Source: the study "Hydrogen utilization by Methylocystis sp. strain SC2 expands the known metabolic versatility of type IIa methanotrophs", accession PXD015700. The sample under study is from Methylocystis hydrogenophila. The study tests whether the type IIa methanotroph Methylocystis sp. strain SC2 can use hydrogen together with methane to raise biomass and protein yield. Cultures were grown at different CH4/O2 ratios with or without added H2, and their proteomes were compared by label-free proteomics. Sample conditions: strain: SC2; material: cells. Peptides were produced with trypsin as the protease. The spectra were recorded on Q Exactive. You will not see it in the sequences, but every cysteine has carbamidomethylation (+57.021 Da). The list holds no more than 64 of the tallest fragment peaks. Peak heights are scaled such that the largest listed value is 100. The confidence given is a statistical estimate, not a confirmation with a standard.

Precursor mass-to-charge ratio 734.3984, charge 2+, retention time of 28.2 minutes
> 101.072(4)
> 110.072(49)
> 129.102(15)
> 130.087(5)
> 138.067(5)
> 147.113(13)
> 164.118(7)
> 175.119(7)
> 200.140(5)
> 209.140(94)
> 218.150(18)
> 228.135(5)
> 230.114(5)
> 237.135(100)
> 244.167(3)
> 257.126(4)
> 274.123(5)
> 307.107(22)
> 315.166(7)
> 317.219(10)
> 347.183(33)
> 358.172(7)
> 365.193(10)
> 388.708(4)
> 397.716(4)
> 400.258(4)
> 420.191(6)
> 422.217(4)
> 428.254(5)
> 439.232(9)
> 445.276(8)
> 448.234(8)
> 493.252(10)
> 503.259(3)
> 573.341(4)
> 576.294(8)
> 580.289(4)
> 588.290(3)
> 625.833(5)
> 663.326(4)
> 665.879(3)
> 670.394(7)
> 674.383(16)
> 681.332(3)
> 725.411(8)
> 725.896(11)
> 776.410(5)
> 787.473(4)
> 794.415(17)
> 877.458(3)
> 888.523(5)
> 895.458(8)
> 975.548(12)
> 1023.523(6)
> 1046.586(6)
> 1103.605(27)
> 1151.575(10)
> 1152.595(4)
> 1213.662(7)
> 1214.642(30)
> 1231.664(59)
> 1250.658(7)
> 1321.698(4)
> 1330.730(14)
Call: HVQGASTITQQVAK
Confidence: very strong
PTMs: none
Chemical formula: C62H106N20O21
Intensity explained: 89%
Backbone bonds with an ion: 13 of 13
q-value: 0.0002
Measured neutral mass: 1466.782 Da
Stretches of unproven order: none
Ions assigned: 237.14 b2 | 209.14 a2 | 1231.66 y12 | 110.07 immonium H | 347.18 b3-H2O | 1214.64 y12-NH3 | 1103.61 y11 | 218.15 y2 | 794.42 b8 | 674.38 y6 | 129.10 y1-H2O | 1330.73 y13 | 147.11 y1 | 975.55 y9 | 725.90 parent-NH3++ | 365.19 b3 | 317.22 y3 | 1151.58 b11 | 493.25 b5 | 439.23 b9-H2O++ | 576.29 b11++ | 445.28 y4 | 895.46 b9 | 448.23 b9++ | 1250.66 b12 | 358.17 internal-TQQ | 1213.66 y12-H2O | 1023.52 b10 | 1046.59 y10 | 230.11 internal-TQ | 130.09 y1-NH3 | 428.25 y4-NH3 | 625.83 b12++ | 200.14 y2-H2O | 776.41 b8-H2O | 888.52 y8 | 228.14 internal-VQ | 397.72 b8++ | 1321.70 b13 | 257.13 internal-QQ | 422.22 b4 | 101.07 immonium Q | 580.29 b6 | 663.33 b7-H2O | 388.71 b8-H2O++ | 573.34 y5 | 787.47 y7 | 665.88 y13++ | 503.26 b10-H2O++ | 877.46 b9-H2O | 681.33 b7